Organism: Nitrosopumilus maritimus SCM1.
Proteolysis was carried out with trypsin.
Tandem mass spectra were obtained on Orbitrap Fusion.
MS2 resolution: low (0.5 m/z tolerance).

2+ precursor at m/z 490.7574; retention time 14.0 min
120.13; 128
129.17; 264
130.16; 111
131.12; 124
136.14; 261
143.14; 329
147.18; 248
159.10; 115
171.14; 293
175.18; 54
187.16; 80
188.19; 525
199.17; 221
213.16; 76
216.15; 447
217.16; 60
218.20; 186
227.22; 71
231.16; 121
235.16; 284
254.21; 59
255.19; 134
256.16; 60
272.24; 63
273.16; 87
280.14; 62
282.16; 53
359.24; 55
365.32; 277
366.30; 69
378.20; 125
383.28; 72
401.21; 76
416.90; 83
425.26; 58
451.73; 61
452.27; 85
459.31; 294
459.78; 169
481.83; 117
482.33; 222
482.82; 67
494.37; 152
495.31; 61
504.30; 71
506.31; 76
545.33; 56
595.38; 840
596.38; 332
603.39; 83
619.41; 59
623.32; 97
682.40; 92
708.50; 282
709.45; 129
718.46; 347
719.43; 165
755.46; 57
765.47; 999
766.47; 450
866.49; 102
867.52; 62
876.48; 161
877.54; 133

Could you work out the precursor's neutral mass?
The expression (m/z − 1.00728) × 2 evaluates to 979.500 Da.

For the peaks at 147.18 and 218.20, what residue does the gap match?
Peak-to-peak difference 71.02; matches alanine (A), residue mass 71.04.

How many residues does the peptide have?
9 residues in total.

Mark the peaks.
y1 +K = 147.18, y2 +A = 218.20, y3 +F = 365.32, y4 +E = 494.37, y5 +T = 595.38, y6 +I = 708.50, y7 +G = 765.47, y7++ = 383.28, y8 +T = 866.49, b2 +NT = 216.15, b3 +G = 273.16, y1-H2O = 129.17, b2-NH3 = 199.17, b3-H2O = 255.19, a2 = 188.19, a5 = 459.31, precursor-H2O++ = 481.83, imm F = 120.13, y3 isotope = 366.30, y4 isotope = 495.31, y5 isotope = 596.38, y6 isotope = 709.45, y7 isotope = 766.47, y8 isotope = 867.52

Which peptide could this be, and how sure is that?
- NTGITEFAK: confident

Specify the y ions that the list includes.
y1, y2, y3, y4, y5, y6, y7 and y8.

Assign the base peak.
Peak m/z 765.47 -> y7: the last 7 residues (GITEFAK), charge 1+.